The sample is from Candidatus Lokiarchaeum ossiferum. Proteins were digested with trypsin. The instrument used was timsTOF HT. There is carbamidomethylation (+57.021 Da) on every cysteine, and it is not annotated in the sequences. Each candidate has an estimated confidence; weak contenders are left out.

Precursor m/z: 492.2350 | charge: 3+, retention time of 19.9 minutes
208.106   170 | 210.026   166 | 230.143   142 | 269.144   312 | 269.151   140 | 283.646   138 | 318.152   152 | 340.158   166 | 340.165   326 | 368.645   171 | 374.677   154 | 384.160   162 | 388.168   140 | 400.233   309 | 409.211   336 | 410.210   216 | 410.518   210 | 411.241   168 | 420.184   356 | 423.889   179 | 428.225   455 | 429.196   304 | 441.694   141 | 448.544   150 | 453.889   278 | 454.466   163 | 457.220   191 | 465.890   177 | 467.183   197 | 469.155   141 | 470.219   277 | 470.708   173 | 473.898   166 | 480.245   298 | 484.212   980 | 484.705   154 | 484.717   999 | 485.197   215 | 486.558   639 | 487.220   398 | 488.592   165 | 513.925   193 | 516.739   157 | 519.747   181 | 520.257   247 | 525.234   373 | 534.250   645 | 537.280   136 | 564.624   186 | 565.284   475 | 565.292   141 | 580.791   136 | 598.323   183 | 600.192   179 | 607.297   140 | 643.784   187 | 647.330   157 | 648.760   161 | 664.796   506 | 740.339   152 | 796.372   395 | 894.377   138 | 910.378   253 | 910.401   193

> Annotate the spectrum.
340.17 b6²⁺, 388.17 int. CQV, 400.23 a4, 409.21 y3, 410.21 b4-H2O, 420.18 b7²⁺, 428.23 b4, 453.89 y11³⁺, 484.21 b8²⁺, 484.72 b8²⁺ isotope, 486.56 precursor-NH3³⁺, 525.23 b9-NH3²⁺, 565.28 b5, 664.80 b11²⁺, 796.37 y6, 910.40 y7

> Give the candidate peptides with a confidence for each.
1. DRGVHNCQVFDK: near certain, 99%